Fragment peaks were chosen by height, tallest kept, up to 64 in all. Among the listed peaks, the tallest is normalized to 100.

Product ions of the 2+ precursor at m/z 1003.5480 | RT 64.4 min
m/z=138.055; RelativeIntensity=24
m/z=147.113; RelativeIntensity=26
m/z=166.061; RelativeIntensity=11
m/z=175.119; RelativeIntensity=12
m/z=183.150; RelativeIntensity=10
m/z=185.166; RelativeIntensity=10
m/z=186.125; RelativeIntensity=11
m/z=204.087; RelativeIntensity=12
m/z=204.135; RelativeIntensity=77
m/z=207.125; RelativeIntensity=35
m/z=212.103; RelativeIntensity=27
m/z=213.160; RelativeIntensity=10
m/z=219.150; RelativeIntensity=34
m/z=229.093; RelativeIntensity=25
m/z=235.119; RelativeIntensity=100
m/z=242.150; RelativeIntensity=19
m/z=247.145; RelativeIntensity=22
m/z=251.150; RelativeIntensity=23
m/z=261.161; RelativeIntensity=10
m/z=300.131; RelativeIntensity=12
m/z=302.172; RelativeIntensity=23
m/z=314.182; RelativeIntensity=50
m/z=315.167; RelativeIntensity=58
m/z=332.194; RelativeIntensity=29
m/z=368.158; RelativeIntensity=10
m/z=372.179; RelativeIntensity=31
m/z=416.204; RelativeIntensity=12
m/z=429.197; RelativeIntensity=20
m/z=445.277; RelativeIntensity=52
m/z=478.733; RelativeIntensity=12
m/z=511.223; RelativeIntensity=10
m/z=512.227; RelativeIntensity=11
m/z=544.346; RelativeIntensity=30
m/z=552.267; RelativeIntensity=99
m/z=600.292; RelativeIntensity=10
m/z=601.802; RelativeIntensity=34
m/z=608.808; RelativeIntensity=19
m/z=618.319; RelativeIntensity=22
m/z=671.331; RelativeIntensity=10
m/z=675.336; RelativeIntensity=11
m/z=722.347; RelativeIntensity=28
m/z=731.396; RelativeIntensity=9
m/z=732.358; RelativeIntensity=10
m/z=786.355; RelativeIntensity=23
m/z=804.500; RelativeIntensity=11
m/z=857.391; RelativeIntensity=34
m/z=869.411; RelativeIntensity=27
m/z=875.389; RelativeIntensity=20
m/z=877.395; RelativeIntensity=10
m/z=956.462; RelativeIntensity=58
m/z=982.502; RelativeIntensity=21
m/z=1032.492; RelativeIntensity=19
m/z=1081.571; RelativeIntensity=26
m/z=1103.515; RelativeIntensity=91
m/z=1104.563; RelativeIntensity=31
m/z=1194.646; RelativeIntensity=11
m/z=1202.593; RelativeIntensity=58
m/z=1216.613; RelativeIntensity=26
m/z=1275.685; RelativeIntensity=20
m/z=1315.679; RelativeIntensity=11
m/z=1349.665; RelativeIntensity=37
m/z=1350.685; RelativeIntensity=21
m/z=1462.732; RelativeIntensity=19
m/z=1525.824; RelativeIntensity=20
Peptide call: FVPHHLDADAVFIVLQGK
Conf.: confident
Chemical formula: C95H144N24O24; Monoisotopic mass: 2005.0785 Da; Precursor mass error: +1.5 ppm; Intensity explained: 57%; Cleavages seen: 12 of 17; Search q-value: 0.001; Precursor neutral mass: 2005.081 Da; Specificity: one end was not made by the enzyme; Stretches of unproven order: F1-V2, P3-H5, D7-D9
Matched peaks:
| m/z | ion |
|---|---|
| 147.113 | y1 |
| 204.135 | y2 |
| 332.194 | y3 |
| 445.277 | y4 |
| 544.346 | y5 |
| 804.500 | y7 |
| 1275.685 | y12 |
| 247.145 | b2 |
| 618.319 | b5 |
| 731.396 | b6 |
| 1032.492 | b9 |
| 552.267 | b10 2+ |
| 1202.593 | b11 |
| 601.802 | b11 2+ |
| 1349.665 | b12 |
| 675.336 | b12 2+ |
| 186.125 | y2-H2O |
| 314.182 | y3-H2O |
| 315.167 | y3-NH3 |
| 219.150 | a2 |
| 185.166 | int(IV-CO) |
| 207.125 | int(PH-CO) |
| 213.160 | int(IV) |
| 235.119 | int(PH) |
| 242.150 | int(LQ) |
| 251.150 | int(HL) |
| 261.161 | int(FI) |
| 372.179 | int(PHH) |
| 600.292 | int(PHHLD) |
| 671.331 | int(PHHLDA) |

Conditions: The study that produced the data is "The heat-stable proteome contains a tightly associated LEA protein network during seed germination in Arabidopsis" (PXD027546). Origin (species): Arabidopsis thaliana. Recorded for this sample: strain: Col-0; genotype: wild type; extract: heat-stable protein fraction. Cleaved with trypsin. These are HCD spectra acquired on Q Exactive HF.